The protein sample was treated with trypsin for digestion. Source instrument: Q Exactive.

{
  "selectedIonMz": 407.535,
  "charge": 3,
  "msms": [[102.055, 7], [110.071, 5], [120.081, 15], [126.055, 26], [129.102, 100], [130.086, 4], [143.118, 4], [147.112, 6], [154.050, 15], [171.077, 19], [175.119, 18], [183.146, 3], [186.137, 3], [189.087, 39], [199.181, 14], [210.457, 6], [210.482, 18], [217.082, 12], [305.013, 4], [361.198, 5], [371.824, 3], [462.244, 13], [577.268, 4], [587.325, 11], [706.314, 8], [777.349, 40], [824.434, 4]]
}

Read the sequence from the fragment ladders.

With m/z 407.535 and charge 3+, the precursor has a neutral mass of 1219.583 Da.

y series, C-terminal residue first, counted from water plus a proton (19.018):
y1 175.119: +156.101 = R
y2 361.198: +186.079 = W
y3 462.244: +101.046 = T
y4 577.268: +115.024 = D
y5 706.314: +129.046 = E
y6 777.349: +71.035 = A
Step from the final y ion to the whole peptide (MH+): 443.24 = an unread stretch

That gives [443.24 Da]AEDTWR; these steps do not settle the rest.

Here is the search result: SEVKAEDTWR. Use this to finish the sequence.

SEVK accounts for the 443.24 gap (calc. 443.238).
Its calculated mass is 1219.583 Da, and the precursor gives 1219.583.

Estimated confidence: almost certain
What each peak is: 102.055 [immonium E], 175.119 [y1], 189.087 [a2], 217.082 [b2], 361.198 [y2], 462.244 [y3], 577.268 [y4], 706.314 [y5], 777.349 [y6]